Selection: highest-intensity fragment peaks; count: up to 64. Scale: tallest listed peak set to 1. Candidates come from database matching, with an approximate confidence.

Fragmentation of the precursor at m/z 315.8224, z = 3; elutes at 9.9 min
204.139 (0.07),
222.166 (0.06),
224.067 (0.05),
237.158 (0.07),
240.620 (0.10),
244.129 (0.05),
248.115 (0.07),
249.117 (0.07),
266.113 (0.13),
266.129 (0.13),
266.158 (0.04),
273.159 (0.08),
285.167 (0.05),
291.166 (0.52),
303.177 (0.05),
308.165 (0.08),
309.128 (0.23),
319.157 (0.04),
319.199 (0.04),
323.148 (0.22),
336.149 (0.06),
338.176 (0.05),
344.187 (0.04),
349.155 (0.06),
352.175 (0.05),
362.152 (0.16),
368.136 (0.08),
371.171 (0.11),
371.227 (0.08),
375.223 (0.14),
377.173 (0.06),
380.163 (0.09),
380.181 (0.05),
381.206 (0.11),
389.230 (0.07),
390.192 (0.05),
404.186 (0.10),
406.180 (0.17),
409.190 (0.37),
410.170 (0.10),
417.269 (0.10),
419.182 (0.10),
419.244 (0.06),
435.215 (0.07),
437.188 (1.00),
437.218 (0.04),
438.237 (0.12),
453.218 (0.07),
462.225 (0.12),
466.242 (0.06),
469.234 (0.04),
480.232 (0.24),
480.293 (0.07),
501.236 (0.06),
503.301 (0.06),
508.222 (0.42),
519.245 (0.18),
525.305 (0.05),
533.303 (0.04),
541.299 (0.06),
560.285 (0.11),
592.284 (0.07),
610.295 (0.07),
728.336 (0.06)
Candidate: GAHGGGAFSGK - confident
Modifications: none
Calculated monoisotopic mass: 944.4464 Da
Share of listed intensity explained: 46%
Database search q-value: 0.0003
Peak assignments: 248.115 is b3-H2O+ | 266.129 is b3+ | 273.159 is y3-H2O+ | 291.166 is y3+ | 309.128 is internal-HGGG | 323.148 is b4+ | 352.175 is a5+ | 362.152 is b5-H2O+ | 380.163 is b5+ | 419.182 is b6-H2O+ | 437.188 is b6+ | 438.237 is y4+ | 480.232 is a7+ | 508.222 is b7+

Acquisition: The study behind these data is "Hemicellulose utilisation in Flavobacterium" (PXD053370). This one is from Flavobacterium sp. F52. Conditions of this sample: strain: DSM2064 (UW101); material: whole cells; medium: minimal A medium with xyloglucan. Protease used: trypsin. Mass spectrometer: Orbitrap Fusion.